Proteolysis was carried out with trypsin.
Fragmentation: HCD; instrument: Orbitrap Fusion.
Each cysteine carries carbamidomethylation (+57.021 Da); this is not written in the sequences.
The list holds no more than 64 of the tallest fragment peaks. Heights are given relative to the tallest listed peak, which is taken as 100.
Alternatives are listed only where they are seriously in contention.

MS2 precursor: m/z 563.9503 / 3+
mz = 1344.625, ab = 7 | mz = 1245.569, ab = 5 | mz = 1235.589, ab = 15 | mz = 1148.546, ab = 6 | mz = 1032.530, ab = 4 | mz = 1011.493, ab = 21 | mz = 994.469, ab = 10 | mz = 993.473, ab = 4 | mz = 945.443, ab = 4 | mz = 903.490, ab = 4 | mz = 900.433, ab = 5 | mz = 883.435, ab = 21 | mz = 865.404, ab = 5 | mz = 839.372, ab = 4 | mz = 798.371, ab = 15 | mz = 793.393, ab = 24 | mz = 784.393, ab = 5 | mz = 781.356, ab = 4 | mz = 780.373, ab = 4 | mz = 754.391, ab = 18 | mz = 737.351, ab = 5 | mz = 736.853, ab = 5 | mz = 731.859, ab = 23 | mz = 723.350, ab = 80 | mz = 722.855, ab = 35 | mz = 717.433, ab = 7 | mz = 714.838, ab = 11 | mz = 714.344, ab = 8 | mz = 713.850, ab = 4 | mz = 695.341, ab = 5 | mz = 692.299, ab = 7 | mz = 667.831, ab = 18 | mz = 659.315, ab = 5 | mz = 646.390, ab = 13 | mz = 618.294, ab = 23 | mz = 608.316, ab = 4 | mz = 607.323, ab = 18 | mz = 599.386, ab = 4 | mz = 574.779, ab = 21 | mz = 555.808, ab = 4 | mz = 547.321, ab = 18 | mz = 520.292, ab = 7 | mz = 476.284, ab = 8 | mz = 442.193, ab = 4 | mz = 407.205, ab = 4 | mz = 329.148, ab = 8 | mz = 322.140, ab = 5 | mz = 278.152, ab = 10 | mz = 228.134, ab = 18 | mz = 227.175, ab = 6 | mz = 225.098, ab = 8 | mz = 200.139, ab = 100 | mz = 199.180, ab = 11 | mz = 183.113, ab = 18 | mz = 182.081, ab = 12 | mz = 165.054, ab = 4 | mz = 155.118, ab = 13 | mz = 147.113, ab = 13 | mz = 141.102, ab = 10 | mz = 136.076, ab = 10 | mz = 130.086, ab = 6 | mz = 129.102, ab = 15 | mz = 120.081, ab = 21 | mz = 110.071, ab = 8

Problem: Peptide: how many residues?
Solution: 13 residues long.

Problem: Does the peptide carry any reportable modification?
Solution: Yes, it has a diglycine remnant of ubiquitin on K11.

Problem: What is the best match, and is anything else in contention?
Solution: {"NIQVSHQEFSK(+114.04)MK": "99%"}

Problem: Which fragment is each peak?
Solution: 200.139 a2, 723.350 y11-NH3(2+), 722.855 y11-H2O(2+), 618.294 y9(2+), 731.859 y11(2+), 120.081 imm. F, 574.779 y8(2+), 883.435 y6, 1011.493 y7, 754.391 y5, 607.323 y4, 667.831 y10(2+), 228.134 b2, 1235.589 y9, 129.102 y1-H2O, 147.113 y1, 278.152 y2, 994.469 y7-NH3, 110.071 imm. H, 225.098 int SH, 520.292 y3, 1148.546 y8, 130.086 y1-NH3, 659.315 y10-NH3(2+), 993.473 y7-H2O

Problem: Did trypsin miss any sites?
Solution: Missed cleavages: none.

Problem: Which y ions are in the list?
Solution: y1, y2, y3, y4, y5, y6, y7, y8, y9, y10 and y11.

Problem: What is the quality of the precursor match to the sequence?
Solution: The m/z calculates to 563.9508, so the error is -0.8 ppm.